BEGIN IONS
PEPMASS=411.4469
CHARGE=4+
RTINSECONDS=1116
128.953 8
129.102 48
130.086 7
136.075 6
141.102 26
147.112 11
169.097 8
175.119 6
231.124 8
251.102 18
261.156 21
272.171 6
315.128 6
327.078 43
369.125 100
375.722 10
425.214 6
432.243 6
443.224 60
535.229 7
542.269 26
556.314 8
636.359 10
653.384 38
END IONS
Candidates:
* KAQDLSDDEKHDNK (90%)
PTMs: none; Elemental formula: C66H107N21O28; Calculated mass: 1641.7594 Da; Backbone bonds with an ion: 4 of 13
What each peak is:
ion	m/z
y1	147.112
y2	261.156
b4	443.224
b5	556.314
y1-H2O	129.102
y1-NH3	130.086
y9-H2O²⁺	535.229
b4-H2O	425.214
int. AQD	315.128

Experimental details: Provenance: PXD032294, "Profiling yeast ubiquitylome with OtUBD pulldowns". The analysed material came from Saccharomyces cerevisiae. Conditions of this sample: material: whole cell lysate, affinity pulldown eluate; medium: YPD; time: mid-exponential phase. Peptides were generated by digestion with trypsin. The mass spectrometer was Q Exactive.